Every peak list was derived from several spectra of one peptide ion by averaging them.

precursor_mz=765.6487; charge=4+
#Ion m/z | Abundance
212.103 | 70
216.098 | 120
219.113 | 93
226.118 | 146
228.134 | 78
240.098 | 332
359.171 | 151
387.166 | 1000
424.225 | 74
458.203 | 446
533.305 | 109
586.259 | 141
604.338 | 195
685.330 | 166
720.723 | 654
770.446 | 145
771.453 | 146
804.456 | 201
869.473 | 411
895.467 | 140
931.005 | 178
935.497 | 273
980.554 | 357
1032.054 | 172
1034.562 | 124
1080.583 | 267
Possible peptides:
1. Q[Gln->pyro-Glu]QFAQVTNPPIDPLREAHVMSLATSIGR, probability 90%
Modified residues: cyclisation to pyroglutamate on Q1 | Matched intensity: 81% | Species: Escherichia coli
Explained peaks: a2 212.10; int(TN) 216.10; int(FA) 219.11; int(QV) 228.13; b2 240.10; a3 359.17; b3 387.17; b4 458.20; y5 533.31; b5 586.26; y6 604.34; b6 685.33; y20^3 720.72; y8 804.46; y16^2 869.47; y9 935.50; y19^2 1032.05; y10 1034.56; y20^2 1080.58

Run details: The biological material was derived from Escherichia coli. Fragment ions were generated by HCD.